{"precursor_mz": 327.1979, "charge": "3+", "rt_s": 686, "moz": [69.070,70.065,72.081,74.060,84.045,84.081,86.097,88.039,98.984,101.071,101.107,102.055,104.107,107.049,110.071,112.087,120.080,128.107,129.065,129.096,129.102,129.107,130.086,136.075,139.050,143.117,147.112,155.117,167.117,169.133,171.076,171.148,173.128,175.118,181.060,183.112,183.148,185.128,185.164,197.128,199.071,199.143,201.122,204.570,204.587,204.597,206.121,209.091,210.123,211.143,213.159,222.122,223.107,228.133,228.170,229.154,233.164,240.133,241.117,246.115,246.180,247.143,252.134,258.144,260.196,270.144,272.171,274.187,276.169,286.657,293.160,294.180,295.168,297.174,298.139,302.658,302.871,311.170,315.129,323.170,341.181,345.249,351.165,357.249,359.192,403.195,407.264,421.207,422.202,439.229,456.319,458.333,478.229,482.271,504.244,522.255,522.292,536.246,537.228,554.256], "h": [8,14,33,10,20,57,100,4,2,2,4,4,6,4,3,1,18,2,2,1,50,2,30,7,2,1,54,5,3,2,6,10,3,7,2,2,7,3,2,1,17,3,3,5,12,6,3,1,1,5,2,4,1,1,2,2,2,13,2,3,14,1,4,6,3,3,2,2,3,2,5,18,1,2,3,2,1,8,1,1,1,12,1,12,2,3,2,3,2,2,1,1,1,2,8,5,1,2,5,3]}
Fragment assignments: 147.11 -> y1; 74.06 -> y1++; 246.18 -> y2; 345.25 -> y3; 173.13 -> y3++; 458.33 -> y4; 258.14 -> b2; 421.21 -> b3; 522.26 -> b4; 129.10 -> y1-H2O; 130.09 -> y1-NH3; 228.17 -> y2-H2O; 229.15 -> y2-NH3; 240.13 -> b2-H2O; 241.12 -> b2-NH3; 403.20 -> b3-H2O; 504.24 -> b4-H2O; 359.19 -> b6-NH3++; 101.11 -> a1; 171.15 -> VV-CO internal; 185.16 -> IV-CO internal; 199.14 -> VV internal; 213.16 -> IV internal; 72.08 -> imm V; 84.05 -> imm E-H2O; 84.08 -> imm K-NH3; 86.10 -> imm L/I; 102.06 -> imm E; 136.08 -> imm Y
Best hit: KEYTIVVK
Confidence in the match: confident
Mods: none
Molecular formula: C46H78N10O13
Error: -3.2 ppm
Matched intensity: 63%
Bonds covered: 6 of 7
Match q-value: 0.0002
Protein match: Titin (Ttn, A2ASS6)
Position in protein: 21564-21571
Neutral mass: 978.572 Da

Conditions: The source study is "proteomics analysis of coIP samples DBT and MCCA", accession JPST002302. The sample under study is from Mus musculus. Experimental condition: genotype: wild type; treatment: anti-MCCA antibody pull-down. The proteins had been digested by trypsin. Run on Q Exactive, fragmented with HCD.